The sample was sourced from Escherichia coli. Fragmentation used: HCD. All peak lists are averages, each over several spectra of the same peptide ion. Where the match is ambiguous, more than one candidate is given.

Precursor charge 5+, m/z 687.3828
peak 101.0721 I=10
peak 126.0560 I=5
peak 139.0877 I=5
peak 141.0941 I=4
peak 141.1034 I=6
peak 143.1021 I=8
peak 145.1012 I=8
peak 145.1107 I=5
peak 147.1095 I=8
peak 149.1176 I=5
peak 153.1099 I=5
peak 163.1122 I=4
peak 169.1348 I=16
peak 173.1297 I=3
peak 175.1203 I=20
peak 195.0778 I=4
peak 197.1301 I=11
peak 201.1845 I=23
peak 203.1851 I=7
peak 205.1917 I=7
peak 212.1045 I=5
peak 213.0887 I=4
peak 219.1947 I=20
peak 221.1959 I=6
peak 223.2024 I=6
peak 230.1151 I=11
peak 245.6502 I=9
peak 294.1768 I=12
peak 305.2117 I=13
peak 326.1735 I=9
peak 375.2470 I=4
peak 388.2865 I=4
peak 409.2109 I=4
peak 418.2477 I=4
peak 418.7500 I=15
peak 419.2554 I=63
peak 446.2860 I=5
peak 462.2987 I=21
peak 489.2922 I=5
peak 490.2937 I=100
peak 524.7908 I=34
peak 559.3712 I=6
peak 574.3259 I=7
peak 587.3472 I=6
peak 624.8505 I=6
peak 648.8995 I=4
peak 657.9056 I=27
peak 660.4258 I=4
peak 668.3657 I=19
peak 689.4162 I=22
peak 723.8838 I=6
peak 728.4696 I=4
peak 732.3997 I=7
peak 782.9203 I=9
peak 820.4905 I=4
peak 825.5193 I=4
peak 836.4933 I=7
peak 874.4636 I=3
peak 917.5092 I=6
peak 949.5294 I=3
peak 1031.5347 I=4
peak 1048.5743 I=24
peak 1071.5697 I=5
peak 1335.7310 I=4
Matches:
  (itraq8)-NAPPPTK(itraq8)PVETQTQSTVPDK(itraq8)NDR: 99%
PTMs: an iTRAQ 8-plex tag on the N-terminus, an iTRAQ 8-plex tag on K7 and an iTRAQ 8-plex tag on K20
Elemental formula: C127[13C]21H246N41[15N]3O48
Share of listed intensity explained: 67%
Protein's organism: Escherichia coli
What each peak is: 101.0721 [Q immonium], 169.1348 [internal PV-CO], 175.1203 [y1], 197.1301 [internal PV], 212.1045 [internal TQ-H2O], 213.0887 [internal PD], 230.1151 [internal TQ], 305.2117 [cleaved tag], 326.1735 [internal PVE], 418.7500 [y4(2+)], 419.2554 [b1], 462.2987 [a2], 490.2937 [b2], 524.7908 [y6(2+)], 574.3259 [y7(2+)], 587.3472 [b3], 624.8505 [y8(2+)], 648.8995 [b7-H2O(2+)], 657.9056 [b7(2+)], 668.3657 [y9(2+)], 723.8838 [y10-NH3(2+)], 728.4696 [internal PPTK(itraq8)], 732.3997 [y10(2+)], 782.9203 [y11(2+)], 820.4905 [b10(2+)], 825.5193 [internal PPPTK(itraq8)], 836.4933 [y4], 874.4636 [internal PDK(itraq8)ND], 949.5294 [y20(3+)], 1048.5743 [y6], 1335.7310 [y9]